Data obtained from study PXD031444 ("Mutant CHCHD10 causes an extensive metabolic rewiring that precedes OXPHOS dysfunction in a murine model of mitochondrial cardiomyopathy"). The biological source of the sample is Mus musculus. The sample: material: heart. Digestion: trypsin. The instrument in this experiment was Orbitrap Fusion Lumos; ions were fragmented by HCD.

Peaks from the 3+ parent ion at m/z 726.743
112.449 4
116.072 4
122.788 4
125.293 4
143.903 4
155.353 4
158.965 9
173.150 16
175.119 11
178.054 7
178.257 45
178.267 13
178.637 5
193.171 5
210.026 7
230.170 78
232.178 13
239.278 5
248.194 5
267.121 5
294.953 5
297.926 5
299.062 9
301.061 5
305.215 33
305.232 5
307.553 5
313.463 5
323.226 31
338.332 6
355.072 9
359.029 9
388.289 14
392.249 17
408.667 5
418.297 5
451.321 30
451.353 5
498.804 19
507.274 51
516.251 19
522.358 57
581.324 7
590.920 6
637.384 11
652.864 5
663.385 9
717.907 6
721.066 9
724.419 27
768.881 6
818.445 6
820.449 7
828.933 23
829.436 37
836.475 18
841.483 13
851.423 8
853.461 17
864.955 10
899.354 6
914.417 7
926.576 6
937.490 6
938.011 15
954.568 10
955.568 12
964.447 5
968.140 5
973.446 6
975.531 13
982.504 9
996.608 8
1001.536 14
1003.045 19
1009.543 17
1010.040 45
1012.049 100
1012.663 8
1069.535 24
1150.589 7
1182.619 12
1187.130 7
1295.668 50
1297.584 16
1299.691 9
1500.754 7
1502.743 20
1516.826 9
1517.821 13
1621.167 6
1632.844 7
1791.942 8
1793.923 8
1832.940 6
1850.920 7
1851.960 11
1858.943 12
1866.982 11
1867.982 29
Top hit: (tmtpro)-SDGK(tmtpro)ISEQ(deam)SDAK(tmtpro), firm
Modifications: a TMTpro tag on the N-terminus, a TMTpro tag on K4, deamidation on Q8 and a TMTpro tag on K12; Monoisotopic mass: 2177.1997 Da; Matched intensity: 29%; From protein: ATP synthase F(1) complex subunit alpha, mitochondrial (Atp5f1a, Q03265)
What each peak is:
305.215 → cleaved tag
392.249 → b1
451.321 → y1
498.804 → b4++
507.274 → b2
522.358 → y2
637.384 → y3
663.385 → b7++
721.066 → parent-NH3+++
724.419 → y4
828.933 → b10++
829.436 → b10++ isotope
836.475 → y10++
853.461 → y5
982.504 → y6
996.608 → b4
1069.535 → y7
1182.619 → y8